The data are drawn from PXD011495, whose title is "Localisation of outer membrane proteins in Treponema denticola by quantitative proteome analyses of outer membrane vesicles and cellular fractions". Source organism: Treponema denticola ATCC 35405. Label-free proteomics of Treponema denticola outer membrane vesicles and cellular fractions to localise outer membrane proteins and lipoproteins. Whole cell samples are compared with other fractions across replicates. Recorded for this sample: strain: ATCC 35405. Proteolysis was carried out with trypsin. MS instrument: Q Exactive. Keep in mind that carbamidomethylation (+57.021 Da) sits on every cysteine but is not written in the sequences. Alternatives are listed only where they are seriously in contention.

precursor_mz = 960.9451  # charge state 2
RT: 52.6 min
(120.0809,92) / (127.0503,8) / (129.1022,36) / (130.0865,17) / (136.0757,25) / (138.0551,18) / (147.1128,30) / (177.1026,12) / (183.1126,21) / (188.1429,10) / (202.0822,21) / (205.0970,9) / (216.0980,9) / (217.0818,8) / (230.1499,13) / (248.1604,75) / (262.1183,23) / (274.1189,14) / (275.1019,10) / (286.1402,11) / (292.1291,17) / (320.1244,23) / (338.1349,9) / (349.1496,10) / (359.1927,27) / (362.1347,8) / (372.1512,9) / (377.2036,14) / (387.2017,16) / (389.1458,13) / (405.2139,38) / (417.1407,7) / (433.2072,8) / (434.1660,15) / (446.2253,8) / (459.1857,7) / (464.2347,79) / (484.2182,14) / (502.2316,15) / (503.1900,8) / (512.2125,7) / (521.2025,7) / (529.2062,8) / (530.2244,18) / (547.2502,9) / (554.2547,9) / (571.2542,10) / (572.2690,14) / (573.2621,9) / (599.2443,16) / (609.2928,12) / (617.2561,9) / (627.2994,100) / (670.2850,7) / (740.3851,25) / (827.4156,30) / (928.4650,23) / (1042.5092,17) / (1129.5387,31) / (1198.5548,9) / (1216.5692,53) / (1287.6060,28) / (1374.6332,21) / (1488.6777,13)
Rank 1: LN[+0.9840]GFNSASSNTSIYSETK [0.98]
Modifications: deamidation on N2 | Chemical formula: C81H125N21O33 | Monoisotopic mass: 1919.8749 Da | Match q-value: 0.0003
Ion assignments:
147.1128: y1+
248.1604: y2+
377.2036: y3+
464.2347: y4+
627.2994: y5+
740.3851: y6+
827.4156: y7+
928.4650: y8+
1042.5092: y9+
1129.5387: y10+
1216.5692: y11+
1287.6060: y12+
1374.6332: y13+
1488.6777: y14+
286.1402: b3+
433.2072: b4+
547.2502: b5+
129.1022: y1-H2O+
130.0865: y1-NH3+
230.1499: y2-H2O+
359.1927: y3-H2O+
446.2253: y4-H2O+
609.2928: y5-H2O+
1198.5548: y11-H2O+
530.2244: b5-NH3+
617.2561: b6-NH3+
405.2139: a4+
177.1026: GF-CO internal
202.0822: NS internal
205.0970: GF internal
216.0980: NT internal
217.0818: SE internal
262.1183: FN internal
320.1244: N[+0.9840]GF internal
349.1496: FNS internal
434.1660: N[+0.9840]GFN internal
120.0809: imm(F)
136.0757: imm(Y)